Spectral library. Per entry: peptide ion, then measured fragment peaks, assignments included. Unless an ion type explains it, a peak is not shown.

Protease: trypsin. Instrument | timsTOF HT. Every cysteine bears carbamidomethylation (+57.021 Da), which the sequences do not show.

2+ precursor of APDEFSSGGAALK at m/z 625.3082
284.123	4	b3
324.118	1	int. PDE-H2O
331.232	2	y3
342.129	6	int. PDE
385.173	4	a4
402.268	2	y4
413.168	9	b4
489.197	3	int. PDEF
516.314	5	y6
532.238	6	a5
541.264	1	y11++
542.225	2	b5-H2O
560.237	4	b5
603.347	10	y7
616.304	3	precursor-H2O++
647.269	2	b6
690.380	35	y8
734.296	1	b7
837.447	19	y9
848.342	2	b9
919.378	5	b10
966.488	7	y10
1081.517	14	y11
1160.561	7	y12-H2O
1178.573	67	y12
1249.609	100	precursor
Confidence in the match: firm

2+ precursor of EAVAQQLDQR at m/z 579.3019
257.125	4	int. QQ
299.172	4	int. VAQ
303.183	6	y2
353.179	9	b4-H2O
371.195	5	b4
418.203	18	y3
421.213	6	y7-NH3++
531.287	27	y4
609.300	6	b6-H2O
641.337	5	y5-H2O
642.317	6	y5-NH3
659.349	61	y5
740.400	4	b7
770.381	18	y6-NH3
787.406	38	y6
840.424	5	y7-H2O
858.443	100	y7
940.494	5	y8-NH3
957.515	20	y8
Confidence in the match: firm

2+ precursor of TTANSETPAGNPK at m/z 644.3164
244.165	14	y2
358.207	7	y3
388.185	12	b4
534.258	8	y11-H2O++
583.322	100	y6
584.775	8	y12-H2O++
586.247	16	b6-H2O
593.788	11	y12++
635.307	49	precursor-H2O++
684.371	38	y7
687.285	11	b7-H2O
813.409	52	y8
882.433	8	y9-H2O
900.443	52	y9
1014.479	32	y10
1085.523	26	y11
Confidence in the match: firm

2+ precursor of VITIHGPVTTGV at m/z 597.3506
352.199	12	int. TIH
456.245	11	int. PVTTG
536.357	13	a5
564.350	40	b5
621.365	19	b6
690.430	18	a7
718.428	13	b7
767.406	18	y8
817.493	100	b8
900.533	62	b9-H2O
918.539	30	b9
981.537	78	y10
1001.575	22	b10-H2O
Confidence in the match: firm